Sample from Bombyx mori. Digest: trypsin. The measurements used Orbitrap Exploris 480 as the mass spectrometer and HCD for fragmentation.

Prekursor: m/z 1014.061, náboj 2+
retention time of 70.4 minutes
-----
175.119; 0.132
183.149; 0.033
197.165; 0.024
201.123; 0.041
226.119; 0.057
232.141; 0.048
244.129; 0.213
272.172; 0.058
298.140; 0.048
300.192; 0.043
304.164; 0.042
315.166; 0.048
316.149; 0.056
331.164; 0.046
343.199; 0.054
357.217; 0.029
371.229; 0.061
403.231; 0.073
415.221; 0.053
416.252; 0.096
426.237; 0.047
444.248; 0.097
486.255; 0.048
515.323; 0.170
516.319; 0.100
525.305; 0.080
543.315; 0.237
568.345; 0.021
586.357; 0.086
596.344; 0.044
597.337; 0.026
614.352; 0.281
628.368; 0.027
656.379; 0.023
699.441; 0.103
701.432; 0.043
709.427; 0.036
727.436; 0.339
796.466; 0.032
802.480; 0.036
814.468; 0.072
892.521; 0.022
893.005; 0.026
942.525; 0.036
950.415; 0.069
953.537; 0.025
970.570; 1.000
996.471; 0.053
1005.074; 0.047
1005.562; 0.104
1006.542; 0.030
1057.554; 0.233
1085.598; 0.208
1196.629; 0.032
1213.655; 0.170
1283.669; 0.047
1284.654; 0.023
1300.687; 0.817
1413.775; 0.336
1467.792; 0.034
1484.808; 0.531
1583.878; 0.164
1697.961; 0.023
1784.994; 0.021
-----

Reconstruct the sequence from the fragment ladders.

Precursor m/z 1014.061 at 2+ works out to 2026.107 Da neutral mass.

y series, C-terminal end first, starting from the mass of water plus a proton (19.018):
y1 175.119: +156.101 = R
y2 304.164: +129.045 = E
y3 403.231: +99.067 = V
y4 516.319: +113.088 = L/I
y5 701.432: +185.113 = K(+57.02)
y6 802.480: +101.048 = T
y8 970.570: +168.090 = a gap consistent with A + P
y9 1085.598: +115.028 = D
y10 1213.655: +128.057 = Q
y11 1300.687: +87.032 = S
y12 1413.775: +113.088 = L/I
y13 1484.808: +71.033 = A
y14 1583.878: +99.070 = V
MH+ - last y ion: 443.24 = an unassigned stretch

b ladder (N-terminus first), start = proton (1.007):
b2 244.129: +243.122 = a gap consistent with D + K, or R + S
b3 331.164: +87.035 = S
b4 444.248: +113.084 = L/I
b5 543.315: +99.067 = V
b6 614.352: +71.037 = A
b7 727.436: +113.084 = L/I
b8 814.468: +87.032 = S
b9 942.525: +128.057 = Q
b10 1057.554: +115.029 = D

Putting the steps together: (243.122 Da)SLVALSQD(168.090 Da)TK(+57.02)LVER. This is not a full sequence. Read L as L or I.

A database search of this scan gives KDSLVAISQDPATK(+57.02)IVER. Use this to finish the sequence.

243.122 = KD (calculated 243.122)
168.090 = PA (calculated 168.090)
Its calculated mass is 2026.106 Da, and the precursor gives 2026.107.

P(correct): 90%
Labelled peaks: {"y1": 175.119, "y2": 304.164, "y3": 403.231, "y4": 516.319, "y5": 701.432, "y6": 802.480, "y8": 970.570, "y9": 1085.598, "y10": 1213.655, "y11": 1300.687, "y12": 1413.775, "y13": 1484.808, "y14": 1583.878, "b2": 244.129, "b3": 331.164, "b4": 444.248, "b5": 543.315, "b6": 614.352, "b7": 727.436, "b8": 814.468, "b9": 942.525, "b10": 1057.554, "y8-17": 953.537, "y10-17": 1196.629, "y11-17": 1283.669, "y13-17": 1467.792, "b2-18": 226.119, "b4-18": 426.237, "b5-18": 525.305, "b6-18": 596.344, "b7-18": 709.427, "a4": 416.252, "a5": 515.323, "a6": 586.357, "a7": 699.441, "internal SL": 201.123, "internal DSL-18": 298.140, "internal SLV": 300.192, "internal DSL": 316.149, "internal SLVA": 371.229, "internal DSLV": 415.221, "internal PATK(+57.02)I": 568.345}